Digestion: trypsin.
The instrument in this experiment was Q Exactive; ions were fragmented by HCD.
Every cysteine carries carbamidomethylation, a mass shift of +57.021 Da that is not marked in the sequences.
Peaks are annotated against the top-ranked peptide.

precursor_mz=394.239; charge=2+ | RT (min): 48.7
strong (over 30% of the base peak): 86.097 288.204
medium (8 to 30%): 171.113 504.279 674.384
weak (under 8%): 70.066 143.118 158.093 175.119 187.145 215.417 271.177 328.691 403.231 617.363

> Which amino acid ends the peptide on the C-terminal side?
Arginine, i.e. R.

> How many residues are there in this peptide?
7 residues long.

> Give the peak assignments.
ion	m/z
y1	175.119
y2	288.204
y3	403.231
y4	504.279
y5	617.363
y6	674.384
b2	171.113
y1-NH3	158.093
y2-NH3	271.177
y6-H2O^2	328.691
a2	143.118
immonium L/I	86.097

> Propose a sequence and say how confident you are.
LGLTDIR
Estimated probability: 0.99

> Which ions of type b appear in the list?
b2.

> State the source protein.
Phenylalanine--tRNA ligase alpha subunit (pheS, A6VH81), residues 477 to 483.

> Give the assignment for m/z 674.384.
Ion y6 is the peak at m/z 674.384: the last 6 residues (GLTDIR), charge 1+.